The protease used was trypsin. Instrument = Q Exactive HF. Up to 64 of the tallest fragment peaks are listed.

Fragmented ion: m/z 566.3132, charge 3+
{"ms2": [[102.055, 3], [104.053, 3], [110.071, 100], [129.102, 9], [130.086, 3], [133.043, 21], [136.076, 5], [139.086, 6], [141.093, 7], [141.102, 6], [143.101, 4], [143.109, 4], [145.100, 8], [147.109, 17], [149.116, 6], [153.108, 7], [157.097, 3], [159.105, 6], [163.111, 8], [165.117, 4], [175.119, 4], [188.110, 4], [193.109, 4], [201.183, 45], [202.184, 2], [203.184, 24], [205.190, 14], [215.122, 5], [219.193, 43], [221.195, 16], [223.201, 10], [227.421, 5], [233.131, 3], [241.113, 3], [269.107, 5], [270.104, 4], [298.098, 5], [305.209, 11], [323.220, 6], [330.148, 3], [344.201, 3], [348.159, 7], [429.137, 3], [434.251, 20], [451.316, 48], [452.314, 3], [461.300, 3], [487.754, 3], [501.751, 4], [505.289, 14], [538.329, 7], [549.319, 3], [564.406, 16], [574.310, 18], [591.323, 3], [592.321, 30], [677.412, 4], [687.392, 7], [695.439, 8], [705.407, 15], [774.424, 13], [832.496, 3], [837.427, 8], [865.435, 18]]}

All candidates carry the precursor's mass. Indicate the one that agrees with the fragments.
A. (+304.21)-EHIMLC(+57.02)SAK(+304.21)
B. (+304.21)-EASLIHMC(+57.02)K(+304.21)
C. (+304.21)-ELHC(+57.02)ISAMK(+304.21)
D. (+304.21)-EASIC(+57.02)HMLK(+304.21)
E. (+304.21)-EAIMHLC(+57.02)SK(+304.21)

It is D, (+304.21)-EASIC(+57.02)HMLK(+304.21).

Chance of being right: 99%
Peaks accounted for: 451.316 is y1, 564.406 is y2, 695.439 is y3, 832.496 is y4, 434.251 is b1, 505.289 is b2, 592.321 is b3, 705.407 is b4, 865.435 is b5, 501.751 is b6++, 574.310 is b3-H2O, 687.392 is b4-H2O, 677.412 is a4, 241.113 is int HM-CO, 269.107 is int HM, 298.098 is int C(+57.02)H, 429.137 is int C(+57.02)HM, 102.055 is imm(E), 104.053 is imm(M), 110.071 is imm(H), 133.043 is imm(C(cam)), 305.209 is intact tag